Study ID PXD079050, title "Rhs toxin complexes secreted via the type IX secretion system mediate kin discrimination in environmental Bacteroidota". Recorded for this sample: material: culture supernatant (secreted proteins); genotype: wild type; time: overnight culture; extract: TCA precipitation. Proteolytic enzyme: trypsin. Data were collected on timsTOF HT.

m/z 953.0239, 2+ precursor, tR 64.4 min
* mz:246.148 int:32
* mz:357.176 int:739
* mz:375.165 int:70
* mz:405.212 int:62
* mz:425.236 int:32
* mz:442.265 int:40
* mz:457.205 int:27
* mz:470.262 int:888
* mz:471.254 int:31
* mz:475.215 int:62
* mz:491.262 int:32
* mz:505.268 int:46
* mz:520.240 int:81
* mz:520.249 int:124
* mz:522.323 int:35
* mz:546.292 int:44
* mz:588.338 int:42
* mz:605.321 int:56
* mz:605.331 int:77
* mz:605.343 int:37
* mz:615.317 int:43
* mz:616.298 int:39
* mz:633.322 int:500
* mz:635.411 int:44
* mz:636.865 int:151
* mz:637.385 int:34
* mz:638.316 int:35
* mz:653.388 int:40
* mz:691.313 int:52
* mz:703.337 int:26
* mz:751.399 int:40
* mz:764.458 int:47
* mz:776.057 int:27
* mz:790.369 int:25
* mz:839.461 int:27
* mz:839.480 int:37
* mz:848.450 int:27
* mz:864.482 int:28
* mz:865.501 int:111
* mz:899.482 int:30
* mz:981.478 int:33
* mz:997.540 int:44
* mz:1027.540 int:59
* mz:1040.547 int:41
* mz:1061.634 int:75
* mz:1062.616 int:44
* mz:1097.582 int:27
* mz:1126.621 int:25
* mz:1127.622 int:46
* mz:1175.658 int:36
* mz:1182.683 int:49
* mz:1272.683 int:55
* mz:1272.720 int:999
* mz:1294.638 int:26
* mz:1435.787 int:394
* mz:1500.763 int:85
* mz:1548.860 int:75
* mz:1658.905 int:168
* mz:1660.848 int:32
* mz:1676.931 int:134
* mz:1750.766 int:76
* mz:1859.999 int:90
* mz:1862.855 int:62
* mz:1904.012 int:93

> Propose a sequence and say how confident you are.
DIQIYPNPVTEILYVK (confidence 99%)

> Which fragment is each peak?
y4 (522.323); y5 (635.411); y6 (764.458); y7 (865.501); y9 (1061.634); y10 (1175.658); y10²⁺ (588.338); y11 (1272.720); y11²⁺ (636.865); y12 (1435.787); y13 (1548.860); y14 (1676.931); b3 (357.176); b4 (470.262); b5 (633.322); b9 (1040.547); y14-H2O (1658.905); b5-H2O (615.317); b5-NH3 (616.298); a4 (442.265); a5 (605.331); int(YPN) (375.165); int(QIY) (405.212); int(PNPVTE) (638.316); int(PVTEIL) (653.388)

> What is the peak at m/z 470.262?
The ion at m/z 470.262 is b4, corresponding to the first 4 residues (DIQI), charge 1+.

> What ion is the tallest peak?
Identity of m/z 1272.720: y11 - the last 11 residues (PNPVTEILYVK), charge 1+.